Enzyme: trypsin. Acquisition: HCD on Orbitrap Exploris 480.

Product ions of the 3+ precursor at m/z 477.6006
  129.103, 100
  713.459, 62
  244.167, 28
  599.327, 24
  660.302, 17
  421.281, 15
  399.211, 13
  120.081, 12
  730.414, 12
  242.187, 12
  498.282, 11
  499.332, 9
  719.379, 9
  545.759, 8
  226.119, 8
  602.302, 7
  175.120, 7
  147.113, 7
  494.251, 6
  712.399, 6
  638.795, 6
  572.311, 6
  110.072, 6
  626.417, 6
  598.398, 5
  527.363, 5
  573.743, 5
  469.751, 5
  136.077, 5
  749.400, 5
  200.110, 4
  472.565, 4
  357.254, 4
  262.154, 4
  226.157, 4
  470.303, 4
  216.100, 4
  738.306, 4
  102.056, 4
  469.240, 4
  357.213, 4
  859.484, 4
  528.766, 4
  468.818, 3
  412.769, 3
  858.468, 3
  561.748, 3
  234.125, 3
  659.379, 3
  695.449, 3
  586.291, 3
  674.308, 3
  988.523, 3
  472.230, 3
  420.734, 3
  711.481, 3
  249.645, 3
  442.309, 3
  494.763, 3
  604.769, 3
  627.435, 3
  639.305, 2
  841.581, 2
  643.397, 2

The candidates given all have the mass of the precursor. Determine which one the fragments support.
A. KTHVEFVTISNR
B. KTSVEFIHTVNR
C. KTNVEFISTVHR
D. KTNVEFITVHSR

Answer D: KTNVEFITVHSR.

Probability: 99%
Matched peaks: 175.12 [y1] | 262.15 [y2] | 399.21 [y3] | 200.11 [y3^2+] | 498.28 [y4] | 249.65 [y4^2+] | 599.33 [y5] | 859.48 [y7] | 988.52 [y8] | 494.76 [y8^2+] | 572.31 [b5] | 719.38 [b6] | 102.06 [immonium E] | 110.07 [immonium H] | 120.08 [immonium F]
Probable second peptide in the scan: LKSVGILPK, 2+, precursor 477.82. Ions: 147.11 [y1] | 242.19 [b2] | 244.17 [y2] | 357.25 [y3] | 527.36 [y5] | 598.40 [b6] | 711.48 [b7] | 713.46 [y7]